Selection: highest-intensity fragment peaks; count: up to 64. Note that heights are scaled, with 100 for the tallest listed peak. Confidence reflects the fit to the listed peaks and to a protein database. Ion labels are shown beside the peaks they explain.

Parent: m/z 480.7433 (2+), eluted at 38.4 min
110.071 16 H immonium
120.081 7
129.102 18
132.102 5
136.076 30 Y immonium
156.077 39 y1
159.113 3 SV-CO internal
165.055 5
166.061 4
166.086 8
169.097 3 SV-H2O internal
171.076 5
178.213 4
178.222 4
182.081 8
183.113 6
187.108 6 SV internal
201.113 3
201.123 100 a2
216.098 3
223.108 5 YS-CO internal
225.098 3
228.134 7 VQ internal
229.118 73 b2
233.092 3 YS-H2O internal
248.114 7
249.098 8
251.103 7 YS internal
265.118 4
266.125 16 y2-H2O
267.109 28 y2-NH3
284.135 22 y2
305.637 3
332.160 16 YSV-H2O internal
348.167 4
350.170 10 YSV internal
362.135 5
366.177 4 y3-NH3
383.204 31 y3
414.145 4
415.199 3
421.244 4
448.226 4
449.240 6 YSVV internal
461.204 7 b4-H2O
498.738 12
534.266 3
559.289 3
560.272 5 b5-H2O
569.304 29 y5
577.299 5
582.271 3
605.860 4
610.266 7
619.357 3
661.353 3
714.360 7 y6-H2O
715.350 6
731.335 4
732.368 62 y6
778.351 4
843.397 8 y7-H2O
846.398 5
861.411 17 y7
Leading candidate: VEYSVVQH (almost certain, 99%)
PTMs: none
Chemical formula: C43H65N11O14
Monoisotopic mass: 959.4712 Da
Precursor error: +0.8 ppm
Intensity explained: 74%
Bond coverage: 6 of 7
Protein's organism: Homo sapiens
Observed mass: 959.472 Da
Order not shown by the fragments: S4-V5

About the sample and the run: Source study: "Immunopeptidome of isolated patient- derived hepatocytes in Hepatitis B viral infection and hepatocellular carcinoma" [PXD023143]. Sampled organism(s): Homo sapiens. Conditions of this sample: extract: HLA-I bound peptides (immunoprecipitation). Was there a digestion step? No, the peptides were measured without protease treatment. Note that the data were acquired on Orbitrap Fusion Lumos with HCD fragmentation.